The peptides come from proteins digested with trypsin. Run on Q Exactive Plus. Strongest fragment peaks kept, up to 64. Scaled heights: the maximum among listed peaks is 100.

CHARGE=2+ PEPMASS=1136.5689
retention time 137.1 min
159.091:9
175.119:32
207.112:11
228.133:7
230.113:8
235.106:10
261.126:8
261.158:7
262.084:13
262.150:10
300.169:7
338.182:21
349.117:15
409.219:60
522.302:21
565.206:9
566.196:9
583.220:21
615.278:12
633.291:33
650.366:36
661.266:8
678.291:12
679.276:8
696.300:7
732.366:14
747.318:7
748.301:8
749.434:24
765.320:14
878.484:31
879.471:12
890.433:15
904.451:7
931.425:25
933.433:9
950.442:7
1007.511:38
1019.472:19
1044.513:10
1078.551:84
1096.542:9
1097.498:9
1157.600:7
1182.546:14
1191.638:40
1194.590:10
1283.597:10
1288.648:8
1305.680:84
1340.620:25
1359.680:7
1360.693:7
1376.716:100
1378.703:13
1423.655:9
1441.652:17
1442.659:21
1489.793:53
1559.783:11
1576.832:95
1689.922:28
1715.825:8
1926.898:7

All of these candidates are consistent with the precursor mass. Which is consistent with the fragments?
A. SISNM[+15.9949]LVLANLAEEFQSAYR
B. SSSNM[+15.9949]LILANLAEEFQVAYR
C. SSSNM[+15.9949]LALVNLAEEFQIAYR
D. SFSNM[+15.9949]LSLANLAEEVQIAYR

Option D, SFSNM[+15.9949]LSLANLAEEVQIAYR.

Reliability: 99%
Ions assigned: 1376.716 y12; 1576.832 y14; 1078.551 y9; 1305.680 y11; 409.219 y3; 1489.793 y13; 1191.638 y10; 1007.511 y8; 650.366 y5; 175.119 y1; 878.484 y7; 1689.922 y15; 749.434 y6; 583.220 b5; 522.302 y4; 338.182 y2; 349.117 internal SNM[+15.9949]; 765.320 b7-H2O; 262.084 internal NM[+15.9949]; 678.291 b6-H2O; 1559.783 y14-NH3; 207.112 a2; 1194.590 b11; 235.106 b2; 565.206 b5-H2O; 566.196 b5-NH3; 261.126 internal M[+15.9949]L; 679.276 b6-NH3; 1288.648 y11-NH3; 228.133 internal NL; 950.442 b9-NH3; 1360.693 y12-NH3 13C; 1359.680 y12-NH3; 696.300 b6